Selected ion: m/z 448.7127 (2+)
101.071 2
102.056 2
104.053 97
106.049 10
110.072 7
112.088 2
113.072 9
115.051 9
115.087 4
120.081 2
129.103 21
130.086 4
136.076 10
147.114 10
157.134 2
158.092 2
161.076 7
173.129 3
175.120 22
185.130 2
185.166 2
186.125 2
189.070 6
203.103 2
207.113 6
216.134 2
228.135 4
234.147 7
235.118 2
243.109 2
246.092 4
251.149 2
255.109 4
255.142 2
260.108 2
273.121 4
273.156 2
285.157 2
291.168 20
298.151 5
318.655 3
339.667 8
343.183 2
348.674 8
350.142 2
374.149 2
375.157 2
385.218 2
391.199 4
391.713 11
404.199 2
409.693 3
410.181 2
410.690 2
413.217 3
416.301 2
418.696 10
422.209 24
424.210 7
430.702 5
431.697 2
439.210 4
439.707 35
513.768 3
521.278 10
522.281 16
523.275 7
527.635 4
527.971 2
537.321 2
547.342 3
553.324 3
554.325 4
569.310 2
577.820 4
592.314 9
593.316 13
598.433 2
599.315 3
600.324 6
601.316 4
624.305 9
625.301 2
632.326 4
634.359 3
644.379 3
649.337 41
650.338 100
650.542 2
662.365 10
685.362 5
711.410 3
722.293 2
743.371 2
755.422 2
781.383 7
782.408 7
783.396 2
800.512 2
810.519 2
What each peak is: y1 +R 175.120; b2 +KG 186.125; b6 722.293; y1-NH3 158.092; parent-H2O²⁺ 439.707; Imm-E 102.056; Imm-R-NH3 112.088; Imm-Y 136.076
Candidate: KGEEDYR
Est. probability: 45%
Not ruled out: other, 55%
Precursor neutral mass: 895.411 Da
Another precursor seems to contribute: GGMGAVMGSK (2+), giving b2 115.051; y1 147.114; y2 234.147; b3 246.092; y3 291.168; b5 374.149; y4 422.209; y5 521.278; y6 592.314; y7 649.337

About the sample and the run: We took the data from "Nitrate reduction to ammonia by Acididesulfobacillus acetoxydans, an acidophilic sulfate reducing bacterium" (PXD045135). The sample was obtained from Acididesulfobacillus acetoxydans. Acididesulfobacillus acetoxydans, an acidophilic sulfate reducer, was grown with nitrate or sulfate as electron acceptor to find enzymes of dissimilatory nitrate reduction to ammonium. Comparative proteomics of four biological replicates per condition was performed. Recorded for this sample: strain: DSM 29876; material: cells; medium: anoxic basal medium with glycerol and yeast extract; time: mid-exponential phase; treatment: sulfate as electron acceptor (20 mM sulfate). Cleavage enzyme: trypsin. Spectra from Orbitrap Exploris 480, fragmentation method HCD.